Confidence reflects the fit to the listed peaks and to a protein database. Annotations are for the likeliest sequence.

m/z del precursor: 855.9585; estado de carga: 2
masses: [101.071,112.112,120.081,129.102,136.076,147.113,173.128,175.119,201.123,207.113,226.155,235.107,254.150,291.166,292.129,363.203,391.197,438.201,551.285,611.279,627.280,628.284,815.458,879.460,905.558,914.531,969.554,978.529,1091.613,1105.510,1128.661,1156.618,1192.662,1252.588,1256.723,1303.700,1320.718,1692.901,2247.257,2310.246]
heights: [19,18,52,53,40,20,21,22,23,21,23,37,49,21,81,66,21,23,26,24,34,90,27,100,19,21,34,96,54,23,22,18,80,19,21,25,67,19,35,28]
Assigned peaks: y(1) (147.113) | y(3) (291.166) | y(4) (438.201) | y(5) (551.285) | y(8) (879.460) | y(9) (978.529) | y(10) (1091.613) | y(11) (1192.662) | y(12) (1320.718) | b(2) (235.107) | b(3) (292.129) | b(4) (391.197) | y(1)-H2O (129.102) | y(8)-CH4SO (815.458) | y(9)-CH4SO (914.531) | y(11)-CH4SO (1128.661) | y(12)-CH4SO (1256.723) | y(12)-NH3 (1303.700) | a(2) (207.113) | a(4) (363.203) | imm Q (101.071) | imm Y (136.076)
Peptide: YAGVQTLVSQILM(+15.99)SGK - confident, 99%
Mods: oxidation on M13
Elemental formula: C75H127N19O24S
Calculated monoisotopic mass: 1709.9022 Da
Precursor mass error: +0.1 ppm
Intensity explained: 63%
Backbone bonds with an ion: 11 of 15
Neutral mass: 1709.902 Da
Residues the ladder does not order: Y1-A2, S9-I11, S14-G15

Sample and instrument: Taxonomy: Nicotiana benthamiana. Experimental condition: material: leaf nuclear fractions and isolated Cajal bodies; extract: fluorescence-activated sorted nuclei and particles, crosslink reversed; method: label-free, Orbitrap Exploris 480, top20 HCD; pooled peak list. The sample was digested using trypsin. Fragment peaks have been charge-reduced to 1+ wherever their charge could be determined.